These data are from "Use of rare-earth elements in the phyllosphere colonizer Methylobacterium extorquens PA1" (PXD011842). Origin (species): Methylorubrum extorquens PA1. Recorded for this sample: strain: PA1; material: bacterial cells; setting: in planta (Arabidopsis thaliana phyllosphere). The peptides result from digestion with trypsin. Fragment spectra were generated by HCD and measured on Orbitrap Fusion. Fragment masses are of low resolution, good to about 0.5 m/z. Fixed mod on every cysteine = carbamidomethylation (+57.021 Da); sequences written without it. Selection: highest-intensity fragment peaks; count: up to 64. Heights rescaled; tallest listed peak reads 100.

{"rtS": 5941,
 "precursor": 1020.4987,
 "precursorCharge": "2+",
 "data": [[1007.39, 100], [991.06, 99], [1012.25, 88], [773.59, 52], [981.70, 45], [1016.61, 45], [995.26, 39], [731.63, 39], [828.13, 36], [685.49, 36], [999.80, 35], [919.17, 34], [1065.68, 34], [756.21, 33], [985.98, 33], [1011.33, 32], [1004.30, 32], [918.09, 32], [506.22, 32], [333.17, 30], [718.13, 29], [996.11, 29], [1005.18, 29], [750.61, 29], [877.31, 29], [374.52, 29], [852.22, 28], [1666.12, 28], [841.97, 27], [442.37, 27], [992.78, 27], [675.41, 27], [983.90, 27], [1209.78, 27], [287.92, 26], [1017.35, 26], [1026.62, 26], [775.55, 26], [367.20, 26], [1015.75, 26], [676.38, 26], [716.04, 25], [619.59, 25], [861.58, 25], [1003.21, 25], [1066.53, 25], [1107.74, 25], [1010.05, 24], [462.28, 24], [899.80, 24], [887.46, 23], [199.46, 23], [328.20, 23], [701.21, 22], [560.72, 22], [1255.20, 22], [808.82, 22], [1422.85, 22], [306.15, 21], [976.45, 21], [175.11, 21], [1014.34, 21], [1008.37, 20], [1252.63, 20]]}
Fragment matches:
175.11	y1
306.15	b3
333.17	y3
462.28	y4
506.22	b5
675.41	y6
861.58	y7
1011.33	precursor-H2O++
1065.68	y9
1066.53	y9 iso1
What it could be: {"FSAAEIGLDAFGWNVESAR": "confident"}
PTMs: none
Molecular formula: C92H134N24O29
Matched intensity: 14%
Bond coverage: 8 of 18
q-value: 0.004
Order not shown by the fragments: F1-A3, A4-E5, I6-A10, F11-G12, N14-V15, S17-A18